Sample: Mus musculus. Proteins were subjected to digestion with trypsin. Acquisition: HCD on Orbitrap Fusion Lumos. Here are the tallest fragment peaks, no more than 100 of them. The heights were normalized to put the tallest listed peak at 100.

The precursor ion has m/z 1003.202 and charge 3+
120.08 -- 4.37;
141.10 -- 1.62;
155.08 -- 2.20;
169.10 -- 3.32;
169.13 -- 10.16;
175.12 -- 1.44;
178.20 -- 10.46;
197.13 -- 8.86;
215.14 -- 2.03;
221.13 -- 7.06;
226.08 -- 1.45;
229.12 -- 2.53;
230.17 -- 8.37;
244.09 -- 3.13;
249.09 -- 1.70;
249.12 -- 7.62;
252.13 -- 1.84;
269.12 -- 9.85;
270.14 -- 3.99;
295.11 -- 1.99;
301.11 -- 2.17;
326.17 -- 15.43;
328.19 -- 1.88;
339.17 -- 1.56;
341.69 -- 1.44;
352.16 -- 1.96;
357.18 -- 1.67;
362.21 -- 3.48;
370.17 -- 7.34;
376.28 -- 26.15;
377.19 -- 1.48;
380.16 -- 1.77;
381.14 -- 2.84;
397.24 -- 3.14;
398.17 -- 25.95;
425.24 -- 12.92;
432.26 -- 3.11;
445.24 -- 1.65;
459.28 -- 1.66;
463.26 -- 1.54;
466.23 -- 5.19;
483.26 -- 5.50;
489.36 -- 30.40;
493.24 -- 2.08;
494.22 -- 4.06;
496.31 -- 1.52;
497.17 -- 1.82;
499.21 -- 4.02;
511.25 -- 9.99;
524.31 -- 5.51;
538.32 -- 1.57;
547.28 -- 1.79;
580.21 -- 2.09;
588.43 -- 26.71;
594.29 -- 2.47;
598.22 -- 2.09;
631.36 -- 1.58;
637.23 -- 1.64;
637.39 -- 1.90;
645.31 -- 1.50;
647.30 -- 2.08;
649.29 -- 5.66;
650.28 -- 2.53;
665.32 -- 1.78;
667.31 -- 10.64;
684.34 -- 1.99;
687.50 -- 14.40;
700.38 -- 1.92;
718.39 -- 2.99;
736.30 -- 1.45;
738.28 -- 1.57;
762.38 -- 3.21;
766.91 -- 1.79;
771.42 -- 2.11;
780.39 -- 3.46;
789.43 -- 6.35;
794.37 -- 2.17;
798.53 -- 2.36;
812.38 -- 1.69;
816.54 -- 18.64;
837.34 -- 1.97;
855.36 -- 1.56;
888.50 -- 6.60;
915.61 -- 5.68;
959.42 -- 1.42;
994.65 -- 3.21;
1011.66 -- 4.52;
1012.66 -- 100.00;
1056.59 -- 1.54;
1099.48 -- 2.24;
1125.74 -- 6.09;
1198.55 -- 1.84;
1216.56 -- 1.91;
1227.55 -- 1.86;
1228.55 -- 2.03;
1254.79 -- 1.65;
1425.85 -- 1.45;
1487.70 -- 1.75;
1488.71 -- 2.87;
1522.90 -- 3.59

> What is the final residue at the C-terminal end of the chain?
Lysine, written K.

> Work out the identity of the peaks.
  376.28 y1 +K[+229.1629]
  489.36 y2 +L
  588.43 y3 +V
  687.50 y4 +V
  816.54 y5 +E
  915.61 y6 +V
  1012.66 y7 +P
  1125.74 y8 +I
  1254.79 y9 +E
  1425.85 y11 +GN
  1522.90 y12 +P
  249.12 b2 +TF
  362.21 b3 +I
  463.26 b4 +T
  665.32 b6 +SD
  812.38 b7 +F
  959.42 b8 +M[+15.9949]
  1216.56 b11 +TGV
  798.53 y5-H2O
  994.65 y7-H2O
  445.24 b4-H2O
  647.30 b6-H2O
  794.37 b7-H2O
  1099.48 b10-H2O
  1198.55 b11-H2O
  221.13 a2
  141.10 int PA-CO
  155.08 int PG
  169.10 int PA
  169.13 int VP-CO
  197.13 int VP
  215.14 int IT
  226.08 int NE-H2O
  229.12 int VE
  244.09 int NE
  249.09 int M[+15.9949]T
  252.13 int PAT-H2O
  269.12 int PGN
  270.14 int PAT
  295.11 int FM[+15.9949]
  301.11 int GNE
  326.17 int PVE
  328.19 int VEV
  339.17 int NEI-H2O
  357.18 int NEI
  370.17 int TPGN
  398.17 int PGNE
  425.24 int PVEV
  497.17 int SDFM[+15.9949]
  511.25 int PGNEI
  524.31 int PVEVV
  637.39 int PVEVVL
  120.08 F immonium
  230.17 intact tag

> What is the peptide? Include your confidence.
TFITSDFM[+15.9949]TGVPATPGNEIPVEVVLK[+229.1629]
Match confidence: 99%

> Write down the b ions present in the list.
b2, b3, b4, b6, b7, b8 and b11.

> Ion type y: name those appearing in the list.
y1, y2, y3, y4, y5, y6, y7, y8, y9, y11 and y12.

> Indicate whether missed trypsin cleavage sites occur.
Zero.